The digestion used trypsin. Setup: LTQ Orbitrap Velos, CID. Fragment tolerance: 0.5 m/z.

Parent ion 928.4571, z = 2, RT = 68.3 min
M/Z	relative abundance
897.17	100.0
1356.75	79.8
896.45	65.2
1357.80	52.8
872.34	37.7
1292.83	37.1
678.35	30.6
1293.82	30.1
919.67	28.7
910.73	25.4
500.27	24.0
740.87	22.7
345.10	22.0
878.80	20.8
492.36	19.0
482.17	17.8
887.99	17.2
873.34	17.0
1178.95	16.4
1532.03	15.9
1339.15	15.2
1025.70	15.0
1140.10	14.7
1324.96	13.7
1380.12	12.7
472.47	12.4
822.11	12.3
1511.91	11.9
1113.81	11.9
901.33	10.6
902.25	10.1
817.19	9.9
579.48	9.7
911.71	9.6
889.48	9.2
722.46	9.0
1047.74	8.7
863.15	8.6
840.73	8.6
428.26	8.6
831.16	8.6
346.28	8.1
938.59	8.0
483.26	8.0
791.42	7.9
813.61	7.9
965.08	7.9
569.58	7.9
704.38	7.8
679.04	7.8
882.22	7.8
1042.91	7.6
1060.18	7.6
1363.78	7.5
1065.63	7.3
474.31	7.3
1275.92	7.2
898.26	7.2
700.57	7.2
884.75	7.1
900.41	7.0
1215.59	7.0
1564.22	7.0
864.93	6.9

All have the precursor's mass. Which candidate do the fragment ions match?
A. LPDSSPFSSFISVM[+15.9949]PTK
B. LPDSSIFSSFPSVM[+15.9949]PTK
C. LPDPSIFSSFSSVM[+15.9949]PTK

Option: A; peptide: LPDSSPFSSFISVM[+15.9949]PTK. Count of matched b and y ions: 15 for A, 10 for B and 7 for C.

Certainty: firm
Peak annotations:
345.10,y(3) +PTK
492.36,y(4) +M[+15.9949]
678.35,y(6) +SV
791.42,y(7) +I
938.59,y(8) +F
1025.70,y(9) +S
1356.75,y(12) +PFS
679.04,y(12)++
722.46,y(13)++ +S
872.34,y(16)++ +PDS
500.27,b(5)
1065.63,b(10)
1511.91,b(14)
474.31,y(4)-H2O
863.15,y(16)-H2O++
482.17,b(5)-H2O
579.48,b(6)-H2O
813.61,b(8)-H2O
900.41,b(9)-H2O
919.67,p-H2O++
1357.80,y(12) isotope